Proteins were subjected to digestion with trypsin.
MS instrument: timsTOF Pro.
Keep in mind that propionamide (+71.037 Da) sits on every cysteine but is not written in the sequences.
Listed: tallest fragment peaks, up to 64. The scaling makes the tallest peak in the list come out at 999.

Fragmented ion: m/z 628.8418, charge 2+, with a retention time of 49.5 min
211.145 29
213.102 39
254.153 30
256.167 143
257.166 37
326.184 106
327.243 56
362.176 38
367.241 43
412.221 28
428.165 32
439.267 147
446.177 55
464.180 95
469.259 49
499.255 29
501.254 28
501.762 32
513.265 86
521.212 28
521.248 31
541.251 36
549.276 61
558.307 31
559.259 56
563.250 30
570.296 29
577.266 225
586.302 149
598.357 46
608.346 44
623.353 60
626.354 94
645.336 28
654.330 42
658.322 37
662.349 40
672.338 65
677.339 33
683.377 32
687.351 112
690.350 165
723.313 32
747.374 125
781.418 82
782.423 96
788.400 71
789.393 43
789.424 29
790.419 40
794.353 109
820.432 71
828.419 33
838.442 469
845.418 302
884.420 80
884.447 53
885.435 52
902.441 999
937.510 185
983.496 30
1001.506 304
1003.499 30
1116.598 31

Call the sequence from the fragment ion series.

Precursor (2+) at m/z 628.8418: neutral mass 1255.669 Da.

Series: y; read from: C-terminus; start: water plus a proton (19.018):
y2 213.102: +194.084 = a gap that could be G + H
y3 326.184: +113.082 = L/I
y4 439.267: +113.083 = L/I
y5 586.302: +147.035 = M(+15.99)
y6 687.351: +101.049 = T
y7 788.400: +101.049 = T
y8 845.418: +57.018 = G
y9 902.441: +57.023 = G
y10 1001.506: +99.065 = V
Between the last y ion and the whole peptide (MH+): 255.17 = a gap that could be R + V

Partial sequence: (255.17 Da)VGGTTM(+15.99)LL(194.084 Da). I and L are not distinguished.

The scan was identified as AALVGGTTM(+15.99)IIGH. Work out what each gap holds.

- AAL: calculated 255.158, observed 255.17
- GH: calculated 194.080, observed 194.084
Calculated mass 1255.659 Da; observed 1255.669 Da.

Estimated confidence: 99%
Annotation: y2+ 213.102; y3+ 326.184; y4+ 439.267; y5+ 586.302; y6+ 687.351; y7+ 788.400; y8+ 845.418; y9+ 902.441; y10+ 1001.506; y10++ 501.254; b3+ 256.167; y6-CH4SO+ 623.353; y8-CH4SO+ 781.418; y9-CH4SO+ 838.442; y9-H2O+ 884.420; y10-CH4SO+ 937.510; y10-H2O+ 983.496; y10-CH4SO++ 469.259; TM(+15.99)I internal 362.176